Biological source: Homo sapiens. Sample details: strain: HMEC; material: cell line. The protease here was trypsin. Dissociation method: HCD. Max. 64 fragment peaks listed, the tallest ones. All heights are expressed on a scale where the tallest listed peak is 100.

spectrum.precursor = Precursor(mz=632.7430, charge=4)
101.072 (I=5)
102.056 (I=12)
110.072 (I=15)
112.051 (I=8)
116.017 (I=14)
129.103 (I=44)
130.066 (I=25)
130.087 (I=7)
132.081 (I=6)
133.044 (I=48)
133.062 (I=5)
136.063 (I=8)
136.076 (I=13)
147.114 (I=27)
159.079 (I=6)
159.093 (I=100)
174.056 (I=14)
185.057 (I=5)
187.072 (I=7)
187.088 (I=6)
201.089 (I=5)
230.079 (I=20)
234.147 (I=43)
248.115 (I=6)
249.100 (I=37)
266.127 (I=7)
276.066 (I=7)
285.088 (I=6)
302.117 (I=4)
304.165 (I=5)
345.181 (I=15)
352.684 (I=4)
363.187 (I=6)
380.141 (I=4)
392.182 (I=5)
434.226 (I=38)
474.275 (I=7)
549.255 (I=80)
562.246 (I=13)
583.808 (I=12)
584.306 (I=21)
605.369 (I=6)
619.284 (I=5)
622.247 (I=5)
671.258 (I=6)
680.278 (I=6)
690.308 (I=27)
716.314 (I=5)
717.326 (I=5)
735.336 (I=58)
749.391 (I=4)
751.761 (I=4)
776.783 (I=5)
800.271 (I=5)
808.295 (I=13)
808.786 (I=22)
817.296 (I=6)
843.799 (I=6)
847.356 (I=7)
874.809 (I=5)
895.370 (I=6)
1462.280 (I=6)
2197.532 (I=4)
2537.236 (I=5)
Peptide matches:
  QHMENEM(+15.99)AHYAC(+57.02)DC(+57.02)WDAESK (90%)
Modifications: oxidation on M7, carbamidomethylation on C12 and carbamidomethylation on C14
Formula: C102H146N30O38S4
Cleavages seen: 8 of 19
Protein: Glycine--tRNA ligase (GARS1, P41250)
Precursor neutral mass: 2526.943 Da
Residues the ladder does not order: Q1-H2, M3-D13
Peak labels:
101.072 (I=5) [a1]
102.056 (I=12) [imm. E]
110.072 (I=15) [imm. H]
112.051 (I=8) [?]
116.017 (I=14) [?]
129.103 (I=44) [y1-H2O]
130.066 (I=25) [?]
130.087 (I=7) [y1-NH3]
132.081 (I=6) [?]
133.044 (I=48) [imm. C(cam)]
133.062 (I=5) [?]
136.063 (I=8) [?]
136.076 (I=13) [imm. Y]
147.114 (I=27) [y1]
159.079 (I=6) [int(DA-CO)]
159.093 (I=100) [imm. W]
174.056 (I=14) [?]
185.057 (I=5) [?]
187.072 (I=7) [int(DA)]
187.088 (I=6) [?]
201.089 (I=5) [int(AE)]
230.079 (I=20) [?]
234.147 (I=43) [y2]
248.115 (I=6) [b2-H2O]
249.100 (I=37) [b2-NH3]
266.127 (I=7) [b2]
276.066 (I=7) [int(C(+57.02)D)]
285.088 (I=6) [?]
302.117 (I=4) [int(WD)]
304.165 (I=5) [?]
345.181 (I=15) [y3-H2O]
352.684 (I=4) [?]
363.187 (I=6) [y3]
380.141 (I=4) [b3-NH3]
392.182 (I=5) [?]
434.226 (I=38) [y4]
474.275 (I=7) [?]
549.255 (I=80) [y5]
562.246 (I=13) [?]
583.808 (I=12) [?]
584.306 (I=21) [?]
605.369 (I=6) [?]
619.284 (I=5) [?]
622.247 (I=5) [b5-H2O]
671.258 (I=6) [b11-NH3++]
680.278 (I=6) [?]
690.308 (I=27) [?]
716.314 (I=5) [?]
717.326 (I=5) [y6-H2O]
735.336 (I=58) [y6]
749.391 (I=4) [?]
751.761 (I=4) [?]
776.783 (I=5) [?]
800.271 (I=5) [?]
808.295 (I=13) [b13-H2O++]
808.786 (I=22) [b13-NH3++]
817.296 (I=6) [b13++]
843.799 (I=6) [?]
847.356 (I=7) [?]
874.809 (I=5) [?]
895.370 (I=6) [y7]
1462.280 (I=6) [?]
2197.532 (I=4) [?]
2537.236 (I=5) [?]